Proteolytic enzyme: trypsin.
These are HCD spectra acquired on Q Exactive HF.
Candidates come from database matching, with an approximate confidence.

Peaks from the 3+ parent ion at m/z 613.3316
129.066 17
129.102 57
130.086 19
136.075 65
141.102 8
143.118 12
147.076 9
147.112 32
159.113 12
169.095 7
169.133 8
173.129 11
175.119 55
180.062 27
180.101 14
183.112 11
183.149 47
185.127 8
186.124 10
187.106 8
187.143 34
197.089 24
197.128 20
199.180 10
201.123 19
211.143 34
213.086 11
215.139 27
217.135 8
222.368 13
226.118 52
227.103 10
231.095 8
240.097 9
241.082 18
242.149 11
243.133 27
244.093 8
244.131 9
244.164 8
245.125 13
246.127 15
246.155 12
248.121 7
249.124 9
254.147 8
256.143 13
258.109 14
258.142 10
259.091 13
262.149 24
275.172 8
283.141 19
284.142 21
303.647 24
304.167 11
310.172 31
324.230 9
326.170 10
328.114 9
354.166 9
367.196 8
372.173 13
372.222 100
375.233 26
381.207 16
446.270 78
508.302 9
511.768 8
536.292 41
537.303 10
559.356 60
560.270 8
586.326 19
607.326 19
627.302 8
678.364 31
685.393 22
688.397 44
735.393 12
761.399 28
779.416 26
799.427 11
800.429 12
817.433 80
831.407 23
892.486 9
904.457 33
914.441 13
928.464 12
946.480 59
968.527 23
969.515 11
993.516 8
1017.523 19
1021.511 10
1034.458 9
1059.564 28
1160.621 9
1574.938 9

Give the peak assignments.
y1+ = 175.12; y2-NH3+ = 245.13; y2+ = 262.15; b5++ = 304.17; int LEE-H2O = 354.17; int LEE = 372.17; y3+ = 375.23; b7-H2O++ = 381.21; y4+ = 446.27; b4+ = 536.29; y5+ = 559.36; b5+ = 607.33; b6+ = 678.36; y6+ = 688.40; b7-H2O+ = 761.40; b7+ = 779.42; y7-H2O+ = 799.43; y7+ = 817.43; b8+ = 892.49; y8-H2O+ = 928.46; y8+ = 946.48; y9+ = 1059.56; y10+ = 1160.62

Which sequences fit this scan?
  LREHAATLEEELALSR | 99%

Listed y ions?
y1, y2, y3, y4, y5, y6, y7, y8, y9 and y10.